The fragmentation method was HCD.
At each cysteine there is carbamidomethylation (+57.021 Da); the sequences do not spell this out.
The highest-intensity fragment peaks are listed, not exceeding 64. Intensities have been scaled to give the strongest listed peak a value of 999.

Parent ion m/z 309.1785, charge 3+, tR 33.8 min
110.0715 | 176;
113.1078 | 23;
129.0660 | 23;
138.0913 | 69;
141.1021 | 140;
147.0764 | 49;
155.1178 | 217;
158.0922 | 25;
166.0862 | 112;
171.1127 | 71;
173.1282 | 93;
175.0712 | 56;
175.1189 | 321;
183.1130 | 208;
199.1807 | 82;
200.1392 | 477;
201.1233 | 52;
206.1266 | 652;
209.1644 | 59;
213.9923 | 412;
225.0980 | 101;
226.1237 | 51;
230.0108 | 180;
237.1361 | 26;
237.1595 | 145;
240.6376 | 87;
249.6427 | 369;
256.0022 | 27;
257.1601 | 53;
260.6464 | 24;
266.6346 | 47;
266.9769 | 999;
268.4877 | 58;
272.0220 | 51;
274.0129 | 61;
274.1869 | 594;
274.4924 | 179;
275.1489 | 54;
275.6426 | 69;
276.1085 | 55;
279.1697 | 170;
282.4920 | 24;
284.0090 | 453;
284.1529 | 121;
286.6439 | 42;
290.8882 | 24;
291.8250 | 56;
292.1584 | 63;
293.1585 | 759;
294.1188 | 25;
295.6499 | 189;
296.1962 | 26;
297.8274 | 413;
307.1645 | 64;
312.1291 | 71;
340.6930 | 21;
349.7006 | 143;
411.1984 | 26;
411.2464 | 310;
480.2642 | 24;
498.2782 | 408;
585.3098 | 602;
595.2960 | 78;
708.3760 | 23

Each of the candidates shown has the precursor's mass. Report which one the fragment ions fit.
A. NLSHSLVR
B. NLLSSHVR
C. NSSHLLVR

The answer is B, NLLSSHVR.

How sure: very strong
Peak assignments: {"y1": 175.12, "y2": 274.19, "y3": 411.25, "y3^2": 206.13, "y4": 498.28, "y4^2": 249.64, "y5": 585.31, "y5^2": 293.16, "y6^2": 349.70, "y1-17": 158.09, "y2-17": 257.16, "y4-18": 480.26, "y4-18^2": 240.64, "y5-18^2": 284.15, "y6-18^2": 340.69, "a2": 200.14, "internal-SS-28": 147.08, "internal-LS-28": 173.13, "internal-SS": 175.07, "internal-LS-18": 183.11, "internal-LS": 201.12, "internal-SH": 225.10, "internal-HV": 237.14, "internal-SSH-18": 294.12, "internal-SSH": 312.13, "internal-SSHV": 411.20, "immonium H": 110.07}